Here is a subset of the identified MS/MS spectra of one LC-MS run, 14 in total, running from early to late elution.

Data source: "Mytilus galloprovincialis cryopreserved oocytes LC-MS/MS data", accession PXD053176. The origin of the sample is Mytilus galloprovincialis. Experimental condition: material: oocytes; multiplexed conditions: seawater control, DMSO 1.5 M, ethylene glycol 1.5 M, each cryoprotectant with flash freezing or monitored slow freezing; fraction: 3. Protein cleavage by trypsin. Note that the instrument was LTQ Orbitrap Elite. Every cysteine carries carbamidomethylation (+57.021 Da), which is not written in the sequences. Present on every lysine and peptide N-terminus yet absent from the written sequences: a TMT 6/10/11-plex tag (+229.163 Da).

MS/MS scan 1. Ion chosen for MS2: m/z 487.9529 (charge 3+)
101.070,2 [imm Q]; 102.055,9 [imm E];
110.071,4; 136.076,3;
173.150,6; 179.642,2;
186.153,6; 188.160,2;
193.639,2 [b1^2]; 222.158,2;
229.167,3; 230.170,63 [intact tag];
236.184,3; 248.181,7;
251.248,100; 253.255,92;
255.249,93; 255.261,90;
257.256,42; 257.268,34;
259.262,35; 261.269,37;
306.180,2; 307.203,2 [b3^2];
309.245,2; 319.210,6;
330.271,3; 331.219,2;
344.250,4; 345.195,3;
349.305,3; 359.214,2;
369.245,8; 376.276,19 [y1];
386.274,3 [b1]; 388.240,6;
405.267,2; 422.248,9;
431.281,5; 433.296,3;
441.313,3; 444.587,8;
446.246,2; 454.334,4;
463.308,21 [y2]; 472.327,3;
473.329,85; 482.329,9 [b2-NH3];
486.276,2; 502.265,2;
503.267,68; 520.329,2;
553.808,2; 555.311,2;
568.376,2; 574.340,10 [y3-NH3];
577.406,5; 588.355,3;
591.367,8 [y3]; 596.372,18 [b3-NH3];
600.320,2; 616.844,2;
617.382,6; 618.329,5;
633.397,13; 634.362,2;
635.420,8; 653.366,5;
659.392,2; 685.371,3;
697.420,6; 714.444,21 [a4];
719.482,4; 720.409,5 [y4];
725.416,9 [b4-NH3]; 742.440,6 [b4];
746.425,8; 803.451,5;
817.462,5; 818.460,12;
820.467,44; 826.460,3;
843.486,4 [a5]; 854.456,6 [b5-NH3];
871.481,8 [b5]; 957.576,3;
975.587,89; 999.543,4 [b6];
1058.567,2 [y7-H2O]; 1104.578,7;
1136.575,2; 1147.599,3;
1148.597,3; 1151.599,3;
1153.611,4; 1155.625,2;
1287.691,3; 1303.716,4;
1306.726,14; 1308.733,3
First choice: RLNEEQSK
Match probability: 0.90
Lower-ranked matches: none close
Mods: only the fixed ones | Molecular formula: C56[13C]8H110N16[15N]2O20 | Cleavages seen: 6 of 7

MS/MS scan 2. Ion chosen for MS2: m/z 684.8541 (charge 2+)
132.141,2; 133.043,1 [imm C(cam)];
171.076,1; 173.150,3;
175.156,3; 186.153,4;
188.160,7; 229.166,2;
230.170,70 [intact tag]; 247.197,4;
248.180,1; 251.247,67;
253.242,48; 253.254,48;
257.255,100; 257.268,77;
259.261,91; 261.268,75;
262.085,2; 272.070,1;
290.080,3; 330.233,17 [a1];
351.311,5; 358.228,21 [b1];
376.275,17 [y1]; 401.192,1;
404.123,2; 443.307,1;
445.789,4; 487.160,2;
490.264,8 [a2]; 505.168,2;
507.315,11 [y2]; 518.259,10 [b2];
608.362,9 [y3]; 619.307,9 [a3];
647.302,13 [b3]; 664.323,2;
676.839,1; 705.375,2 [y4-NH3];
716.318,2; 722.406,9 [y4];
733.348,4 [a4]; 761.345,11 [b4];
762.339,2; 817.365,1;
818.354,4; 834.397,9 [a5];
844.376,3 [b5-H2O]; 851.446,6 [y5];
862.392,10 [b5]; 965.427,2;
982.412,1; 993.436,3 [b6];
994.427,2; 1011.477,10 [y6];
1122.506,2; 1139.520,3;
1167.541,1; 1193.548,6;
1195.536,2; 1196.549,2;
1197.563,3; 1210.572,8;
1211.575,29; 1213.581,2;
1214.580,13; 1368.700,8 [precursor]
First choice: QCENTMK
Match probability: 0.99
Lower-ranked matches: none close
Mods: only the fixed ones | Molecular formula: C50[13C]8H99N13[15N]2O18S2 | Cleavages seen: 6 of 6

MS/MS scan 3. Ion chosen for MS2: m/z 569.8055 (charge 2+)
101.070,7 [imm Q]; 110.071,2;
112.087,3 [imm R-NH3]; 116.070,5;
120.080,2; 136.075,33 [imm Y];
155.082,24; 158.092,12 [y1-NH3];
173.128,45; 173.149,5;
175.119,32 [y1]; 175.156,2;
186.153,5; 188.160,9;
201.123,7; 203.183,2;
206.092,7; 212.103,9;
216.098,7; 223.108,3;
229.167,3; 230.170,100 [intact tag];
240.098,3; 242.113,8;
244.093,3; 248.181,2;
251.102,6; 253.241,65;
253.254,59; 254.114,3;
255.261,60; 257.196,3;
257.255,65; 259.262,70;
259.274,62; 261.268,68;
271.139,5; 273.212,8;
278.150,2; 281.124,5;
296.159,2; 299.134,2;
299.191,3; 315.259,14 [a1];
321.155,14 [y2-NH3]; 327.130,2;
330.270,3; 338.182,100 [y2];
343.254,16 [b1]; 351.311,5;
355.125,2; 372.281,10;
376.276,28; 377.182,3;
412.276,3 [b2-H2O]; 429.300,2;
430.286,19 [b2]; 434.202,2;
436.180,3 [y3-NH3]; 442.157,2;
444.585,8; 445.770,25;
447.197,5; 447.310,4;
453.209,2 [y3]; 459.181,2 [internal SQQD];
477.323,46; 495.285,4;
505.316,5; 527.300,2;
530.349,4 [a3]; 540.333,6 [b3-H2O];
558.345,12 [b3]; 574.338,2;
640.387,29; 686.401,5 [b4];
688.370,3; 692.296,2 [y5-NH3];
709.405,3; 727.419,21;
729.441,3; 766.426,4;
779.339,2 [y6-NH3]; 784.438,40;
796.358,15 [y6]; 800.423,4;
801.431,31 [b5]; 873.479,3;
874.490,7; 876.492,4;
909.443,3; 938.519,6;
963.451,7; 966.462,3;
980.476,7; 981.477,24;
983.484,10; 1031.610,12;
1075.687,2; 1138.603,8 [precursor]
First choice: LSQQDYR
Match probability: 0.98
Lower-ranked matches: none close
Mods: only the fixed ones | Molecular formula: C46[13C]4H80N13[15N]O16 | Cleavages seen: 6 of 6 | Protein match: Inositol 1,4,5-trisphosphate receptor (MGAL_10B034685, A0A8B6FUU9)

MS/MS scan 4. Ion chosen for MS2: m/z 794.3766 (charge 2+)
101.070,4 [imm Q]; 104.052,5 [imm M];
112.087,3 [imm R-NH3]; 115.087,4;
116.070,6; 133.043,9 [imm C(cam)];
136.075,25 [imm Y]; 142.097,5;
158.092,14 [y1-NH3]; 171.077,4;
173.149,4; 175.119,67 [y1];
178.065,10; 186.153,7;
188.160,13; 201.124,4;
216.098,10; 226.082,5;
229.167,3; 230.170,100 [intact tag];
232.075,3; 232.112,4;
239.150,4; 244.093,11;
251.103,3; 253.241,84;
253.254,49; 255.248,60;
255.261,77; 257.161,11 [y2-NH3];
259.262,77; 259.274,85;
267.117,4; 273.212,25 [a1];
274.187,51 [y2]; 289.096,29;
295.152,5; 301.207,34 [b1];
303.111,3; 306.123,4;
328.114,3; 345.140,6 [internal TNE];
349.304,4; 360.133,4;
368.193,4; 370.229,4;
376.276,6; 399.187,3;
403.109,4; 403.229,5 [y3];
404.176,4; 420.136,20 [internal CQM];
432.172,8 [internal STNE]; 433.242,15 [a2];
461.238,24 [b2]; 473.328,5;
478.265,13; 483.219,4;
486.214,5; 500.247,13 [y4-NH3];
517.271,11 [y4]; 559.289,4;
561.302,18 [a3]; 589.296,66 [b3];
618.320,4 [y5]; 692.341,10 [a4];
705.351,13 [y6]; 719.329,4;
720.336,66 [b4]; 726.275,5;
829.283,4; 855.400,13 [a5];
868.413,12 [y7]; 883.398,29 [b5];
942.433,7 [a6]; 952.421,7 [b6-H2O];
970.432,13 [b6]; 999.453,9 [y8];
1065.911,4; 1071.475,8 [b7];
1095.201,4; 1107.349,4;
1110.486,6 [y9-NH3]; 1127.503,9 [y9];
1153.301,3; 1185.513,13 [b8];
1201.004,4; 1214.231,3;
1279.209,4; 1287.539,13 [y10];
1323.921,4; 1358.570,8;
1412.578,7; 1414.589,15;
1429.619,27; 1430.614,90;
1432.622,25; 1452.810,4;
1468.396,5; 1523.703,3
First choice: ACQMYSTNEVR
Match probability: 0.99
Lower-ranked matches: none close
Mods: only the fixed ones | Molecular formula: C62[13C]4H107N18[15N]O22S2 | Cleavages seen: 10 of 10 | Protein match: Small subunit ribosomal protein S22 (MGAL_10B065374, A0A8B6G750)

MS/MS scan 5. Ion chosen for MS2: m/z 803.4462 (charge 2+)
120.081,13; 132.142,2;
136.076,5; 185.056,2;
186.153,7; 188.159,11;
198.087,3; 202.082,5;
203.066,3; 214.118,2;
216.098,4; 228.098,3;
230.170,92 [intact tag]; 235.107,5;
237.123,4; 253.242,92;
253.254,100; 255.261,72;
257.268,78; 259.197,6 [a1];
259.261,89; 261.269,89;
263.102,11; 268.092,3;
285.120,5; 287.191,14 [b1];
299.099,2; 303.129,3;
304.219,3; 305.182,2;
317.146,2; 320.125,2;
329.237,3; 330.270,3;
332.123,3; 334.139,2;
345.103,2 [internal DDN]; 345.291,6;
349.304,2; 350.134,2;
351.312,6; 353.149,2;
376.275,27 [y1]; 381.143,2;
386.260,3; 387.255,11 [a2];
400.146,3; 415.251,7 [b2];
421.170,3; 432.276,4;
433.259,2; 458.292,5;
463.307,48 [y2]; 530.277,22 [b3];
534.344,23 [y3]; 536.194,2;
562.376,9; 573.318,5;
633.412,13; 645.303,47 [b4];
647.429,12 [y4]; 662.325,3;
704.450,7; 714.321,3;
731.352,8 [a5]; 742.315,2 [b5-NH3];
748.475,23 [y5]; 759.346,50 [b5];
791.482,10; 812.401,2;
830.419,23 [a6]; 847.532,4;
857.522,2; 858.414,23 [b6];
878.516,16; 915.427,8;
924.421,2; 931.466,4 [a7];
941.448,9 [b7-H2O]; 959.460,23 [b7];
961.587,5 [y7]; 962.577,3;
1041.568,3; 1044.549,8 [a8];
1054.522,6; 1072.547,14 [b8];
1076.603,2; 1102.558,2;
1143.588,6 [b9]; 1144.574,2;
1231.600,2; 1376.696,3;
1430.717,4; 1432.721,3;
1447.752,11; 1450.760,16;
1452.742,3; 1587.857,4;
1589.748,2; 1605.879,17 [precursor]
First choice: GQDDNVTLASK
Match probability: 0.99
Lower-ranked matches: none close
Mods: only the fixed ones | Molecular formula: C62[13C]8H118N16[15N]2O24 | Cleavages seen: 10 of 10 | Protein match: 18 kDa Sin3-associated polypeptide (MGAL_10B019566, A0A8B6EMH5)

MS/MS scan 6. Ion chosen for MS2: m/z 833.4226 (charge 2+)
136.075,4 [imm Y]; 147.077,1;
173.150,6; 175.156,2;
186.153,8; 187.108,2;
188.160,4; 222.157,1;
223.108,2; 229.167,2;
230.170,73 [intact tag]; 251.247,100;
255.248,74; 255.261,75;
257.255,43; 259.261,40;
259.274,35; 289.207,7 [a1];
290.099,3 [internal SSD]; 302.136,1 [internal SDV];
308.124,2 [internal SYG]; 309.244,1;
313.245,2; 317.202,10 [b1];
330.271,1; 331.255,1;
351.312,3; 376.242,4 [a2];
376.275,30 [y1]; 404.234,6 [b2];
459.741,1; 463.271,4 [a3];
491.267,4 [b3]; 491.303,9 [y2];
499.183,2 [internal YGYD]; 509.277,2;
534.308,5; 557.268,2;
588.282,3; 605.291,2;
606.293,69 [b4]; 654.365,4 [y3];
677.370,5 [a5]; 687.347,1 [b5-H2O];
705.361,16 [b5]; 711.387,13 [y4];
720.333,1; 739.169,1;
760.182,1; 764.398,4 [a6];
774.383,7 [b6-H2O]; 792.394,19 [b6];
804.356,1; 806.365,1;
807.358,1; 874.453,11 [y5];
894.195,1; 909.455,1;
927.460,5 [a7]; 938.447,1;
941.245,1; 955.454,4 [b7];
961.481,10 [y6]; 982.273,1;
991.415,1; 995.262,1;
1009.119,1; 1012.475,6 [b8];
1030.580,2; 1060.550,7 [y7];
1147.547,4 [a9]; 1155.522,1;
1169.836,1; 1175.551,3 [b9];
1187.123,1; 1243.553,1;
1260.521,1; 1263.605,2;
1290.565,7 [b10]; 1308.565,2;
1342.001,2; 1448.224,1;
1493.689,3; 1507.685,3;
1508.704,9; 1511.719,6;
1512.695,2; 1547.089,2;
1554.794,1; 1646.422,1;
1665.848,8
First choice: SSSDVSYGYDK
Match probability: 0.99
Lower-ranked matches: none close
Mods: only the fixed ones | Molecular formula: C67[13C]8H114N14[15N]2O26 | Cleavages seen: 10 of 10 | Protein match: Vitellogenin domain-containing protein (MGAL_10B060088, A0A8B6F476)

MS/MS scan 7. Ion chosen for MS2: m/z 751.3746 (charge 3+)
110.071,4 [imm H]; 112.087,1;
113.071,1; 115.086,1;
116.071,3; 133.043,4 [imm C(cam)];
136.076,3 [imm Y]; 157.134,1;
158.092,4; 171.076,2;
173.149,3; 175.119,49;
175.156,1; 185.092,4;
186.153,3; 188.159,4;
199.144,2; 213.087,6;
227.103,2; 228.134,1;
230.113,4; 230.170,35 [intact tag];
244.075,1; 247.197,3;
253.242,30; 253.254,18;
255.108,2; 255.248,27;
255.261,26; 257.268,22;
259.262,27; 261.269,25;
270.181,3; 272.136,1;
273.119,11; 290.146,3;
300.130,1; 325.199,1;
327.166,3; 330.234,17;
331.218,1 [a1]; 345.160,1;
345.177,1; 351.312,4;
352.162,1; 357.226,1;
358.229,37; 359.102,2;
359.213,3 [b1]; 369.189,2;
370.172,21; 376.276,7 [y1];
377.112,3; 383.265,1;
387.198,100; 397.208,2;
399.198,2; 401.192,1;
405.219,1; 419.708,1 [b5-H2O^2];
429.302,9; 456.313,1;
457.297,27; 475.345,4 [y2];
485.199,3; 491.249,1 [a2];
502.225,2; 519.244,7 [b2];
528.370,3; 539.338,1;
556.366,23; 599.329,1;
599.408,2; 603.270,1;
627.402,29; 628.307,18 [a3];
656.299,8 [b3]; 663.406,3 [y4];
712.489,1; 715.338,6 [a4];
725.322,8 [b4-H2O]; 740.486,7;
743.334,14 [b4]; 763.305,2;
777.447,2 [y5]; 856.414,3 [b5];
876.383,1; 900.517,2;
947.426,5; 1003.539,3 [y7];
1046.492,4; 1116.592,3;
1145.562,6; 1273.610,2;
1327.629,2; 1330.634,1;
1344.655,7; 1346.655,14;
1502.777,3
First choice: ECHSLYTEPENGMVK
Match probability: 0.90
Lower-ranked matches: none close
Mods: only the fixed ones | Molecular formula: C91[13C]8H156N22[15N]2O31S2 | Cleavages seen: 10 of 14 | Protein match: Uncharacterized protein (MGAL_10B082197, A0A8B6H5M0)
Probable second peptide in the scan: QVVAICTDPDR (2+, m/z 751.90): 175.119 = y1; 290.146 = y2; 387.198 = y3; 457.297 = b2; 502.225 = y4; 556.366 = b3; 603.270 = y5; 627.402 = b4; 740.486 = b5; 763.305 = y6; 876.383 = y7; 900.517 = b6; 947.426 = y8; 1046.492 = y9; 1116.592 = b8; 1145.562 = y10

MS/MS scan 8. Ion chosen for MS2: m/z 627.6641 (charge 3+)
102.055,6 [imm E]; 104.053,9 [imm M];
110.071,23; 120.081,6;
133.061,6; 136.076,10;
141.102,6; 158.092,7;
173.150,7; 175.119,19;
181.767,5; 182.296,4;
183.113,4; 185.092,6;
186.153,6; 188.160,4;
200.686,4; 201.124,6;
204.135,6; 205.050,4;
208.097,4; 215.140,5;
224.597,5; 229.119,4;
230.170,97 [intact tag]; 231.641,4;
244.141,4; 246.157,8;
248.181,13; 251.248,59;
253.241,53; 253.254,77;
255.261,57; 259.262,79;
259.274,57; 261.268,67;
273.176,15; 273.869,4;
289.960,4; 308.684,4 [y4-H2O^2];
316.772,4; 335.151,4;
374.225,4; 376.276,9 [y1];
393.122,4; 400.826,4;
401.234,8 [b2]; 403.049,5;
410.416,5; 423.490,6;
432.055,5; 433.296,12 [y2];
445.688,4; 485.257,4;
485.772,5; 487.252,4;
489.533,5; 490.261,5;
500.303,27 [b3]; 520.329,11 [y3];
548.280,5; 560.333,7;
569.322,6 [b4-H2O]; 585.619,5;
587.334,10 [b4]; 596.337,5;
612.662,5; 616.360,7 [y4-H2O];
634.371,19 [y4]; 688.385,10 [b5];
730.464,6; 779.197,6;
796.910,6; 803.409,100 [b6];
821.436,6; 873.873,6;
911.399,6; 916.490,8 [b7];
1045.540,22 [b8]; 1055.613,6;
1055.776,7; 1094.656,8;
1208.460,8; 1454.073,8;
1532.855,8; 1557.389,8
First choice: NGVSTDIEMANSGK
Match probability: 0.99
Lower-ranked matches: none close
Mods: only the fixed ones | Molecular formula: C72[13C]8H135N19[15N]2O28S | Cleavages seen: 11 of 13 | Protein match: Hemicentin (MGAL_10B047027, A0A8B6FU41)

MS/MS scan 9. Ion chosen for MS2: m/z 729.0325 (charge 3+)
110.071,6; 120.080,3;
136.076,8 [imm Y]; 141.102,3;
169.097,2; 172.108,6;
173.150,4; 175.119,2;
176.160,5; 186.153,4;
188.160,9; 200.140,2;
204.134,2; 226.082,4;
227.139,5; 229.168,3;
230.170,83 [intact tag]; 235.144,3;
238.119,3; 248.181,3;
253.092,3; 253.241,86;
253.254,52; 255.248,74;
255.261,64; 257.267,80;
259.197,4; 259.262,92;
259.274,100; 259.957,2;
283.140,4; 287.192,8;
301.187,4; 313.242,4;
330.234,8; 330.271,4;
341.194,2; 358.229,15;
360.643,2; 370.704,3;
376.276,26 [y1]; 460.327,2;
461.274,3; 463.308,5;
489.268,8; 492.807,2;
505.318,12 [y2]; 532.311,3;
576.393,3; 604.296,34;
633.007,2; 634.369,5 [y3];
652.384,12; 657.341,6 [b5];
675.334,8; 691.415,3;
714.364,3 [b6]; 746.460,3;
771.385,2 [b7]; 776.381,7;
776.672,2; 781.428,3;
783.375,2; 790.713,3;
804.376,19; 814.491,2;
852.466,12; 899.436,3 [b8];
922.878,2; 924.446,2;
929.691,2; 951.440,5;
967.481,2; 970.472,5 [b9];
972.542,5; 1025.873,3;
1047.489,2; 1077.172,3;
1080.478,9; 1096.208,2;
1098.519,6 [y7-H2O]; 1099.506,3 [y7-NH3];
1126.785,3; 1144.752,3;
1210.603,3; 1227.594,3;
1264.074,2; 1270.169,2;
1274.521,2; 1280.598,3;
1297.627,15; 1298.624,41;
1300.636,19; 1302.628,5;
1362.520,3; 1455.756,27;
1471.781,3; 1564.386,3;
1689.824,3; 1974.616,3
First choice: SGPGEGGQAVYTSMEEK
Match probability: 0.90
Lower-ranked matches: none close
Mods: only the fixed ones | Molecular formula: C87[13C]8H151N21[15N]2O33S | Cleavages seen: 8 of 16 | Protein match: Polypeptide N-acetylgalactosaminyltransferase (MGAL_10B046217, A0A8B6DJV6)

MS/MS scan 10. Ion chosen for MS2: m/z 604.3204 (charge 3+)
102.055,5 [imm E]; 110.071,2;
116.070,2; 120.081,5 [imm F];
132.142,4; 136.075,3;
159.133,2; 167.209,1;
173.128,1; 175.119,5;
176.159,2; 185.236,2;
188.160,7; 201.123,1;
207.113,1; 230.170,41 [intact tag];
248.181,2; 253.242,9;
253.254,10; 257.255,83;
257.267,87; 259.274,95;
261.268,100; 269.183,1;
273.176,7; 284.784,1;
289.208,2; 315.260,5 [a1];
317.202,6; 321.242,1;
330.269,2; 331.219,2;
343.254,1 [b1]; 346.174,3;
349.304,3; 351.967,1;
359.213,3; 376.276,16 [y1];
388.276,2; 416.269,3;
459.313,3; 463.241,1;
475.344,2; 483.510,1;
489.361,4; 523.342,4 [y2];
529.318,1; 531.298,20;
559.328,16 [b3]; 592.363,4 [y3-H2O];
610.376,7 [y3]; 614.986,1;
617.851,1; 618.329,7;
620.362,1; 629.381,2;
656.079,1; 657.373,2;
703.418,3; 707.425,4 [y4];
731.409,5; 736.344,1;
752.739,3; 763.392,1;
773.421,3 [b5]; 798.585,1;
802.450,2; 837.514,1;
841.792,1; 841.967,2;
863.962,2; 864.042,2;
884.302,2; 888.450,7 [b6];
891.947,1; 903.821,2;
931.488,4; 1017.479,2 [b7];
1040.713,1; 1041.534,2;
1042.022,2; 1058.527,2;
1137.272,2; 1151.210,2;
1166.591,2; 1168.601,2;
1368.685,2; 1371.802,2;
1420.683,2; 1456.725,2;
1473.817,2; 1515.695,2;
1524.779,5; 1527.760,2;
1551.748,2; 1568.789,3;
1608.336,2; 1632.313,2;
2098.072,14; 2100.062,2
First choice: LTDVDDESPSFK
Match probability: 0.90
Lower-ranked matches: none close
Mods: only the fixed ones | Molecular formula: C74[13C]8H129N15[15N]2O28 | Cleavages seen: 9 of 11 | Protein match: Cadherin domain-containing protein (MGAL_10B071601, A0A8B6GW69)

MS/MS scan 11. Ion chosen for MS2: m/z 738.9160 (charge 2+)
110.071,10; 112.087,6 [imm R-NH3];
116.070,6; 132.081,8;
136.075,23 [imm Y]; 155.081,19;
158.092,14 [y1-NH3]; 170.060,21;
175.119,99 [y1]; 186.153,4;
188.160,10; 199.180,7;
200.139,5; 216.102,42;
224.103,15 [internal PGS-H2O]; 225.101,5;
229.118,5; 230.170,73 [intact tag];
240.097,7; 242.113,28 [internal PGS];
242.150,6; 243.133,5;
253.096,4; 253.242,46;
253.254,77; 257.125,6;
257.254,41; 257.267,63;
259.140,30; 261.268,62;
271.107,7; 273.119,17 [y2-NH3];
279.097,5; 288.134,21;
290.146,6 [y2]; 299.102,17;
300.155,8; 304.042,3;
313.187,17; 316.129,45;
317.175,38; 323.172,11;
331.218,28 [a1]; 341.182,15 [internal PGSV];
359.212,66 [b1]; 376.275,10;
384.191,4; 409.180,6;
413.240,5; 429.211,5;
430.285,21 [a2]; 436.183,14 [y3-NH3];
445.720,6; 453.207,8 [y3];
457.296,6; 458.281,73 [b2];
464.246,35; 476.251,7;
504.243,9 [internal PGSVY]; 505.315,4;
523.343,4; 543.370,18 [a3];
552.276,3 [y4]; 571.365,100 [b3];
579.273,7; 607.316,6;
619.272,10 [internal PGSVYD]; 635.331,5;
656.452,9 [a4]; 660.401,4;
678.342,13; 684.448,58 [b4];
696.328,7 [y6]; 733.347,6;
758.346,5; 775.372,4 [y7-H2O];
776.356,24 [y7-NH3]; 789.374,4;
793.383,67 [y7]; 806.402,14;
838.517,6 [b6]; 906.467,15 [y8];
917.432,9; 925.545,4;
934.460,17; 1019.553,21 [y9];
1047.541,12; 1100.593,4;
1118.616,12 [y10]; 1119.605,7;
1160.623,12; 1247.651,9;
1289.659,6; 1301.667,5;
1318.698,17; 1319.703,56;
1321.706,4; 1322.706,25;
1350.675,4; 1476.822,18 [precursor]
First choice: EVLIPGSVYDR
Match probability: 0.99
Lower-ranked matches: none close
Mods: only the fixed ones | Molecular formula: C64[13C]4H110N15[15N]O20 | Cleavages seen: 10 of 10 | Protein match: Regulator of nonsense transcripts 1 (MGAL_10B032222, A0A8B6E947)

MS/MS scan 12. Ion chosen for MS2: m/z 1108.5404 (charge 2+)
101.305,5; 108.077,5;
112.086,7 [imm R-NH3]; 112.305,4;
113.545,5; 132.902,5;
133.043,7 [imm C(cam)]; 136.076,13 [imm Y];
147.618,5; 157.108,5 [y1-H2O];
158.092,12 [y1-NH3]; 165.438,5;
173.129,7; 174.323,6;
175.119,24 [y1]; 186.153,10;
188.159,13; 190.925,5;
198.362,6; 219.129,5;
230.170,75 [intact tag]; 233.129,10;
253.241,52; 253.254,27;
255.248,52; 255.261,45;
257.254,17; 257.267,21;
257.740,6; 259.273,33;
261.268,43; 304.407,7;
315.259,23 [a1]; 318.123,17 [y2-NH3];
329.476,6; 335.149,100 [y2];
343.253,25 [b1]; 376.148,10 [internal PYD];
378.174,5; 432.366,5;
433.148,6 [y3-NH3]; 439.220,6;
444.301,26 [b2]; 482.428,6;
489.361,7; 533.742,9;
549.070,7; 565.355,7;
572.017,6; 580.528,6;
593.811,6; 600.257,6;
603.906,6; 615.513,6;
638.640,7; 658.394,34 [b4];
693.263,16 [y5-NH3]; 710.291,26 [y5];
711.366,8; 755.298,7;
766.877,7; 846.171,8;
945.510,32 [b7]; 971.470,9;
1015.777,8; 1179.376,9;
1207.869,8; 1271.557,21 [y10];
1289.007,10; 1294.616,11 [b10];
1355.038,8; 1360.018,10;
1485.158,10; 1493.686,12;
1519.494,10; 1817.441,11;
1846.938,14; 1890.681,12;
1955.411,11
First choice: LTVDTADYEGVIPYDCR
Match probability: 0.99
Lower-ranked matches: none close
Mods: only the fixed ones | Molecular formula: C94[13C]4H151N22[15N]O33S | Cleavages seen: 8 of 16 | Protein match: ZP domain-containing protein (MGAL_10B092355B, A0A8B6GH00)

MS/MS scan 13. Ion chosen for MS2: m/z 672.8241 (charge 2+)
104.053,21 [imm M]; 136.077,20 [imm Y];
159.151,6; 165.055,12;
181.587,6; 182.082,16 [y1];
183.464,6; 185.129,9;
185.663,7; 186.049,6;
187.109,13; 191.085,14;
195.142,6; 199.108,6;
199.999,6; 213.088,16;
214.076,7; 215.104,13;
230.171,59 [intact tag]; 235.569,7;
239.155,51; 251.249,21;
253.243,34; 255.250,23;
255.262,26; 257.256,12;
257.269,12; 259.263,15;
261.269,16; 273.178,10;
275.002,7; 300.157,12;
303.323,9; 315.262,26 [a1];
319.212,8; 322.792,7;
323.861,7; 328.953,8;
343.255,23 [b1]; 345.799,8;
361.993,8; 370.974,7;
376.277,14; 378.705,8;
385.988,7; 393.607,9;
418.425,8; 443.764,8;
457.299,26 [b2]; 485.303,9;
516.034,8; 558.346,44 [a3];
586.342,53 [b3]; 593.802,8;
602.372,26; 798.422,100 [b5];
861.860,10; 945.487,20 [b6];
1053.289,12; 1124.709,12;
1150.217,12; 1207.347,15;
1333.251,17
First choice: INEPDFSMY
Match probability: 0.98
Lower-ranked matches: none close
Mods: only the fixed ones | Molecular formula: C58[13C]4H90N11[15N]O19S | Cleavages seen: 6 of 8 | Protein match: PID domain-containing protein (MGAL_10B082430, A0A8B6CF89)

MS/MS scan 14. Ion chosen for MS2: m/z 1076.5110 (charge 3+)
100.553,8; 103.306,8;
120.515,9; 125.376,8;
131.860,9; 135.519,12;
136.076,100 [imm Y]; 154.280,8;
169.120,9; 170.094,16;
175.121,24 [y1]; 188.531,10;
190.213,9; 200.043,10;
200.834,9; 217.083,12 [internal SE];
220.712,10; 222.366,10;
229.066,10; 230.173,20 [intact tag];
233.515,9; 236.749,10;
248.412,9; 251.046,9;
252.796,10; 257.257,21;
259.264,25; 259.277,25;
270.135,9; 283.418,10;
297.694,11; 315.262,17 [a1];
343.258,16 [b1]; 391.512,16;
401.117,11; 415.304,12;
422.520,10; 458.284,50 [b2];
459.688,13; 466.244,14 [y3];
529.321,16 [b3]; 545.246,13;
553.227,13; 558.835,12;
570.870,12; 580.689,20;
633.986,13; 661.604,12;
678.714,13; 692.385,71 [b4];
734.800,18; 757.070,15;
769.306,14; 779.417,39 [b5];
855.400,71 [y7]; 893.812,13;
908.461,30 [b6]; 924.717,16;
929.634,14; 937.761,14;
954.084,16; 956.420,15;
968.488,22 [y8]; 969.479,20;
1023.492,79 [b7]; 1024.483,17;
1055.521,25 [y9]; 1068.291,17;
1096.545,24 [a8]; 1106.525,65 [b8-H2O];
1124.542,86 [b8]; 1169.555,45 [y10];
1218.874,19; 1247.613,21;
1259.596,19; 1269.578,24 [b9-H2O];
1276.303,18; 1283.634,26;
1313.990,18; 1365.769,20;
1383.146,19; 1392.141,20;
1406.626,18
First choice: LDAYSEDTYINMGDQLNSISTNSYQR
Match probability: 0.90
Lower-ranked matches: none close
Mods: only the fixed ones | Molecular formula: C134[13C]4H212N35[15N]O51S | Cleavages seen: 14 of 25